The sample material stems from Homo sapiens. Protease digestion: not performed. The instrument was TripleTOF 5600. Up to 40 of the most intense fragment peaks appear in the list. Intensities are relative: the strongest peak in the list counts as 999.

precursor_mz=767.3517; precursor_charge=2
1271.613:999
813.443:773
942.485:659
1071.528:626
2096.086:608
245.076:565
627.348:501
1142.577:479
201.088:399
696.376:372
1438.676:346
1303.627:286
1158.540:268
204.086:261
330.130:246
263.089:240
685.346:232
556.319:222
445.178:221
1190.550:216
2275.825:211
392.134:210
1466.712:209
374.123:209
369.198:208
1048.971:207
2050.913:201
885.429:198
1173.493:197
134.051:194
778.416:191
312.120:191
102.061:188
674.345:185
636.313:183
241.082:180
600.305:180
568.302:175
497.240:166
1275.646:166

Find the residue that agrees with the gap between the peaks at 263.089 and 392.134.
Spacing 129.045 -> glutamate (E), residue mass 129.043.

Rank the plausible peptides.
1) KAENIASVEEAEED	almost certain, 99%

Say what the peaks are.
- internal AE, 201.088
- y2-H2O, 245.076
- y2, 263.089
- internal EEA-H2O, 312.120
- internal EEA, 330.130
- y3-H2O, 374.123
- y3, 392.134
- b5, 556.319
- b6, 627.348
- b12^2, 636.313
- b7-H2O, 696.376
- b8, 813.443
- b9, 942.485
- b10, 1071.528
- b11, 1142.577
- b12, 1271.613